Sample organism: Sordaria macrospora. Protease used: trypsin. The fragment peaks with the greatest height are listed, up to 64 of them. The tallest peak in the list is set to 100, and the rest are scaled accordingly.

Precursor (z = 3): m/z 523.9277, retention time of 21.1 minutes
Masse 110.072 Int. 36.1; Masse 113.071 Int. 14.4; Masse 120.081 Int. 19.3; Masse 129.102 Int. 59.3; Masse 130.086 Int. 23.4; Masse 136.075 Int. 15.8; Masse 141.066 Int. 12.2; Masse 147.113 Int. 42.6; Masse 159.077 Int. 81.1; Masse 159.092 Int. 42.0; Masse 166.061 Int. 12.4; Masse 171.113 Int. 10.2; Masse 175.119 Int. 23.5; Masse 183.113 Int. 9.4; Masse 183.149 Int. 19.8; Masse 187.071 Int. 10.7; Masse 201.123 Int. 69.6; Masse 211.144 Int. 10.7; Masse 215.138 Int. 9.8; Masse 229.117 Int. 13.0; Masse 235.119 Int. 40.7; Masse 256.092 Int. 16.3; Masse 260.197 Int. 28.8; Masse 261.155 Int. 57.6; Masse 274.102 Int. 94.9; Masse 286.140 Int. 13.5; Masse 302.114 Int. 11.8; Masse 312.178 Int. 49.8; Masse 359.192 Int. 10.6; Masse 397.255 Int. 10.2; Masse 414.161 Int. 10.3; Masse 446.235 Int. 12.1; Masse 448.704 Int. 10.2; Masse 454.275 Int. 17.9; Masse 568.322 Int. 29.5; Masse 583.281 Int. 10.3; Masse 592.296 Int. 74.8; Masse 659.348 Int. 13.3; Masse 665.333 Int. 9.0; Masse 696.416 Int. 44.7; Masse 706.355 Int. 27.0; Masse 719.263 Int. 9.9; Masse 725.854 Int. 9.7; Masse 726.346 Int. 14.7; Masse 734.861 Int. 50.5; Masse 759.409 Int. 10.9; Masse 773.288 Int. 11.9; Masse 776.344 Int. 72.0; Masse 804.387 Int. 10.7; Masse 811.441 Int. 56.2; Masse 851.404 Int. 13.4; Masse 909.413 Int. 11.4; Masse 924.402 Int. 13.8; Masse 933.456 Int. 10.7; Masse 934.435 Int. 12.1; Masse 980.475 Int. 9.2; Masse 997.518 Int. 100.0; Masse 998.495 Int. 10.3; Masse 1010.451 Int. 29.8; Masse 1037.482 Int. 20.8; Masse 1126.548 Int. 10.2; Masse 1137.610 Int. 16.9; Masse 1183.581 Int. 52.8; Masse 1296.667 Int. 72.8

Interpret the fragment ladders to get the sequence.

The precursor's neutral mass is 1568.761 Da, given m/z 523.9277 and charge 3+.

y series (read from the C-terminus; start 19.018, water plus a proton):
y1 147.113: +128.095 = K
y2 260.197: +113.084 = L/I
y3 397.255: +137.058 = H
y4 454.275: +57.020 = G
y5 568.322: +114.047 = N
y6 696.416: +128.094 = K
y7 811.441: +115.025 = D
y8 997.518: +186.077 = W
y9 1126.548: +129.030 = E
y10 1183.581: +57.033 = G
y11 1296.667: +113.086 = L/I
Spacing between the final y ion and MH+: 273.10 = tentatively C(+57.02) + L/I, or S + W, order unknown

b series, N-terminal residue first, counted from a proton (1.007):
b2 159.077: +158.070 = tentatively A + S, or G + T, order unknown
b3 274.102: +115.025 = D

Combined: <158.070>DLGEWDKNGHLK. These steps give only the mass of each gap. L stands for leucine or isoleucine, which have the same mass.

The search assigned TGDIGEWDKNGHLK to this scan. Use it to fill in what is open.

158.070 Da is TG, whose residues add up to 158.069.
Calculated mass 1568.758 Da; observed 1568.761 Da.

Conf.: 0.99
Marked peaks:
110.072  Imm-H
129.102  y1-H2O
130.086  y1-NH3
141.066  b2-H2O
147.113  y1
159.077  b2
159.092  Imm-W
171.113  internal IG
187.071  internal GE
201.123  internal DI-CO
229.117  internal DI
256.092  b3-H2O
260.197  y2
274.102  b3
286.140  internal GDI
302.114  internal WD
397.255  y3
454.275  y4
568.322  y5
592.296  y10²⁺
696.416  y6
706.355  y12²⁺
725.854  y13-H2O²⁺
726.346  y13-NH3²⁺
734.861  y13²⁺
811.441  y7
997.518  y8
1126.548  y9
1183.581  y10
1296.667  y11